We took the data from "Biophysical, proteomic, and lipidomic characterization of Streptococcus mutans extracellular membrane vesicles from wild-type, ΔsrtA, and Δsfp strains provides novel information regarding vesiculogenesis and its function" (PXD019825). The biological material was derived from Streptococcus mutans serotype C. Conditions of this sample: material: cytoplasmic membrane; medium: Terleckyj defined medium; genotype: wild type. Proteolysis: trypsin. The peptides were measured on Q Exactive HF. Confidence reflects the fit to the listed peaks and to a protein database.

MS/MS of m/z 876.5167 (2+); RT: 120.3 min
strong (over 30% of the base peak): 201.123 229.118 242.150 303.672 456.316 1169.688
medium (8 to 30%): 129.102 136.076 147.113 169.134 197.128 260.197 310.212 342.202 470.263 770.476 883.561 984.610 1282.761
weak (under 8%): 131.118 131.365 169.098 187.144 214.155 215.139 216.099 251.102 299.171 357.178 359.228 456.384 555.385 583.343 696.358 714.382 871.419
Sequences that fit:
1) DLLQLGQTLSQVPVIK	99%
PTMs: none; Chemical formula: C79H138N20O24; Mass error: -0.3 ppm; Cleavages seen: 11 of 15; Protein's organism: Streptococcus mutans
Marked peaks: y1-H2O (129.102), y1 (147.113), int. VP-CO (169.134), int. TL-CO (187.144), int. VP (197.128), a2 (201.123), int. LQ-CO (214.155), int. TL (215.139), int. SQ (216.099), b2 (229.118), int. LQ (242.150), y2 (260.197), int. QLG (299.171), int. PVI (310.212), b3 (342.202), y4 (456.316), b4 (470.263), y5 (555.385), b5 (583.343), y7 (770.476), y8 (883.561), y9 (984.610), y11 (1169.688), y12 (1282.761)